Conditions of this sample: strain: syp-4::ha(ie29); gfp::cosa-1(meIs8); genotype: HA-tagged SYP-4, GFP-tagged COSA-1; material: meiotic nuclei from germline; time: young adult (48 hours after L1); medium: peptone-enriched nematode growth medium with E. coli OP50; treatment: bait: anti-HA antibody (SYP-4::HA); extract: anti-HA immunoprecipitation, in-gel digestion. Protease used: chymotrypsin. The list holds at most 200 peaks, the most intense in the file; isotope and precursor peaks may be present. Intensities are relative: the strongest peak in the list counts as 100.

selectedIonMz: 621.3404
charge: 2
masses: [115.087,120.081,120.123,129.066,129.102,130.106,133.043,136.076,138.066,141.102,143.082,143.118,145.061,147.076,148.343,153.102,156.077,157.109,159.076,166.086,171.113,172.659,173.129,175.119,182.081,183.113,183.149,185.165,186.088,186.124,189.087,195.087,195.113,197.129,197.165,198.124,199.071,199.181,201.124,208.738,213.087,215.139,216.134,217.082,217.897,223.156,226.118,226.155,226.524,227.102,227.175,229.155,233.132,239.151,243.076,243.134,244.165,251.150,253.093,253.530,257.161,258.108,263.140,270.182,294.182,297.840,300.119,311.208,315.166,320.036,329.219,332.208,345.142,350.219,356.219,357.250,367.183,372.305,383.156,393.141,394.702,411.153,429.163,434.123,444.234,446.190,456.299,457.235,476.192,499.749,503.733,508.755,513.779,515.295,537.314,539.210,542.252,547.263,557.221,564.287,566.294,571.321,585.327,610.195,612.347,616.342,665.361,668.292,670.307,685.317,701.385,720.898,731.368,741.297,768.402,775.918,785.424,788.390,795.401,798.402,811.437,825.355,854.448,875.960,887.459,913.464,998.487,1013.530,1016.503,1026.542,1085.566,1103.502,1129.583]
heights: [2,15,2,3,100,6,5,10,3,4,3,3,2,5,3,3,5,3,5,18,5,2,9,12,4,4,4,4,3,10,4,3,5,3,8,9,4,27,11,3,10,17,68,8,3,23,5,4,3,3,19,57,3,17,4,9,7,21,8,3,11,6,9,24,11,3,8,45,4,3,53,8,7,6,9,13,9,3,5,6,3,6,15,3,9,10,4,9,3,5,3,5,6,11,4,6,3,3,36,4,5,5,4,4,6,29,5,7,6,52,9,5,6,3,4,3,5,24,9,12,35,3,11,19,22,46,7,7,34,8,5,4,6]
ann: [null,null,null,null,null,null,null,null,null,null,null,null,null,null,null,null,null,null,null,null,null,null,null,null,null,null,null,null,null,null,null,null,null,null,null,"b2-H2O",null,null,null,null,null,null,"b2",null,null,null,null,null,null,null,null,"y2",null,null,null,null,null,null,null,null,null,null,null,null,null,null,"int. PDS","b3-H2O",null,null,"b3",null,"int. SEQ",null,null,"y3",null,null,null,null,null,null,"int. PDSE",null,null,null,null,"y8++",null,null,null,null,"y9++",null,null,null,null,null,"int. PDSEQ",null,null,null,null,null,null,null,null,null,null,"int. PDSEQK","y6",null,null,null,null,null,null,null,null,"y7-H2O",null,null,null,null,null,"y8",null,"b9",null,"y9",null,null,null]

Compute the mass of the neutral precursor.
Take the m/z, subtract 1.00728, multiply what remains by 2, and you get 1240.666 Da.

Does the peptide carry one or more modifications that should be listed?
Negative.

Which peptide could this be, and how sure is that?
SKLPDSEQKPL - very likely, 95%

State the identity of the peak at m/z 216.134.
m/z 216.134 corresponds to b2, i.e. the first 2 residues (SK), charge 1+.

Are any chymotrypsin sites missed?
Missed cleavages: none.

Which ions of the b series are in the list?
b2, b3 and b9.